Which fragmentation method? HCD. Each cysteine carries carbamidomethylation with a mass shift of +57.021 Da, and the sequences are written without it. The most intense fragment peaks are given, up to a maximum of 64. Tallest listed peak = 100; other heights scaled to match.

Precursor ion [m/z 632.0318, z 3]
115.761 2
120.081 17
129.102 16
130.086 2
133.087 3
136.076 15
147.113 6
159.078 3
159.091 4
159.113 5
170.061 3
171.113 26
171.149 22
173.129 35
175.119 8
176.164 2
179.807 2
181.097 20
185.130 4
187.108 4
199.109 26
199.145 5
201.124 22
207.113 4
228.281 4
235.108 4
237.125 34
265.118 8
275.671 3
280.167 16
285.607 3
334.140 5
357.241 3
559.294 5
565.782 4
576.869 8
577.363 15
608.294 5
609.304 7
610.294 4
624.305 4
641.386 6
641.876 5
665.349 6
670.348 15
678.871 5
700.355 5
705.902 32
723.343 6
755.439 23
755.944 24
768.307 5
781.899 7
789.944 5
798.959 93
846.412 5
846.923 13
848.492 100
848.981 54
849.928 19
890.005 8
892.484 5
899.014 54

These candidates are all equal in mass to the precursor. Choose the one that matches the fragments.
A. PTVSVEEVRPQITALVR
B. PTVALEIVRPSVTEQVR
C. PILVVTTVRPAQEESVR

PTVSVEEVRPQITALVR, candidate A. Matched b and y ions: 9 for A, 5 for B and 2 for C.

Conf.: 99%
Fragment assignments:
ion	m/z
y15 2+	848.492
y14 2+	798.959
y16 2+	899.014
internal TV-CO	173.129
y12 2+	705.902
a2	171.113
b2	199.109
y13 2+ iso1	755.944
y13 2+	755.439
internal TV	201.124
b2-H2O	181.097
b3-H2O	280.167
y16-H2O 2+	890.005
y10 2+	576.869
y1	175.119
y11 2+	641.386
internal VS-CO	159.113
y14-H2O 2+	789.944
internal AL	185.130
internal VS	187.108